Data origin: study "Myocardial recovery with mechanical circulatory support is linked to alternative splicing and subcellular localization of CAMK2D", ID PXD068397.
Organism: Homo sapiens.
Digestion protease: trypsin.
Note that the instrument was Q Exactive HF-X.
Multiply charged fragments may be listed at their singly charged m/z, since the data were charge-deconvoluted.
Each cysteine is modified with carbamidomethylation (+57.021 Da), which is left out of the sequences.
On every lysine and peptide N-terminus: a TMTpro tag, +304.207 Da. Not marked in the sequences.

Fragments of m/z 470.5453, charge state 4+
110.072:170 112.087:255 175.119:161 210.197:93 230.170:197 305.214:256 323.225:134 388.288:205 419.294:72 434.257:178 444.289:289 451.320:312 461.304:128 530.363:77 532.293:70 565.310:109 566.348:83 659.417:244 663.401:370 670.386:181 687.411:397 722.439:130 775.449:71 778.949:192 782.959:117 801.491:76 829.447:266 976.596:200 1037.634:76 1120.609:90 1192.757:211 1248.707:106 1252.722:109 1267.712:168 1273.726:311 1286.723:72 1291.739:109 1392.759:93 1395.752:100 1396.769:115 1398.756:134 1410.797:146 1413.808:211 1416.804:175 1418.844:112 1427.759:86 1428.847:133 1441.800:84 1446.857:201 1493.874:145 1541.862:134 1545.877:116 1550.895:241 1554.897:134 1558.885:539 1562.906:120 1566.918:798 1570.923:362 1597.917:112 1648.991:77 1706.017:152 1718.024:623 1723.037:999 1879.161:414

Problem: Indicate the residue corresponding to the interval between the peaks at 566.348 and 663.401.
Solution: With a residue mass of 97.053, proline (P) matches the gap of 97.053.

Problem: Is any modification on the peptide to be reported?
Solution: No, none.

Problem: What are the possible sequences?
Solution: RPEPKPDK - 0.99

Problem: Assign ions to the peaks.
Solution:
451.32 → y1 +K
566.35 → y2 +D
663.40 → y3 +P
1192.76 → y5 +PK
1418.84 → y7 +PE
687.41 → b3 +RPE
1428.85 → b7
670.39 → b3-NH3
659.42 → a3
1879.16 → precursor
112.09 → imm R-NH3
305.21 → intact tag

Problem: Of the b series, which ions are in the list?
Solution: b3 and b7.

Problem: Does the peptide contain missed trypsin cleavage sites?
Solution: No site was missed.